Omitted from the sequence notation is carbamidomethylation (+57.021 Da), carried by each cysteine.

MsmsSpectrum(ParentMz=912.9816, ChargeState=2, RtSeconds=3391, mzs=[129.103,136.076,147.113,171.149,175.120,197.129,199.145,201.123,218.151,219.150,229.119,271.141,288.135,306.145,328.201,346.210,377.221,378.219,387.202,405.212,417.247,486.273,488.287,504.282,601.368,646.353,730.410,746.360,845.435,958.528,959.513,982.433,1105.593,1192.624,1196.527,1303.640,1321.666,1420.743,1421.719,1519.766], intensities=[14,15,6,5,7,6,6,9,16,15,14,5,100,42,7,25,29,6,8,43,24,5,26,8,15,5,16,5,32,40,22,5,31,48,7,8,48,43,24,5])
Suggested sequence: GTFVVESFIDELAAQAK
Confidence in the match: secure
Alternative assignments: none found
Chemical formula: C83H129N19O27
Share of listed intensity explained: 84%
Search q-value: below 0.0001
Neutral mass: 1823.949 Da
Stretches of unproven order: G1-F3
Peak identities: b3-H2O at 288.135; y11 at 1192.624; y12 at 1321.666; b4 at 405.212; y13 at 1420.743; b3 at 306.145; y9 at 958.528; y8 at 845.435; y10 at 1105.593; a4 at 377.221; y5 at 488.287; y3 at 346.210; y4 at 417.247; y2 at 218.151; y7 at 730.410; y6 at 601.368; int(VE) at 229.119; y1-H2O at 129.103; y2-NH3 at 201.123; b5 at 504.282; b4-H2O at 387.202; y3-H2O at 328.201; y1 at 147.113; int(VV) at 199.145; int(AAQ) at 271.141; b5-H2O at 486.273; int(VV-CO) at 171.149

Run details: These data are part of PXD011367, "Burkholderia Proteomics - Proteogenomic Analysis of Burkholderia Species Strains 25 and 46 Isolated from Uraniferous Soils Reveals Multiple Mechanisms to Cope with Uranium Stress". This sample is of Burkholderia sp. H5.7(2011) origin. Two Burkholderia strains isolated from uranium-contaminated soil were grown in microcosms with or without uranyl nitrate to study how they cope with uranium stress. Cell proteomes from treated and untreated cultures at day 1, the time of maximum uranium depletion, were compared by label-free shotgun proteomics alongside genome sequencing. Sample details: strain: SRS-46; genome: SAMN08567954; material: cells; treatment: untreated (no uranium); dose: 0 µM uranium; time: 1 day; medium: 4 M medium with 0.04% yeast extract. Cleavage enzyme: trypsin. The mass spectrometer was Q Exactive.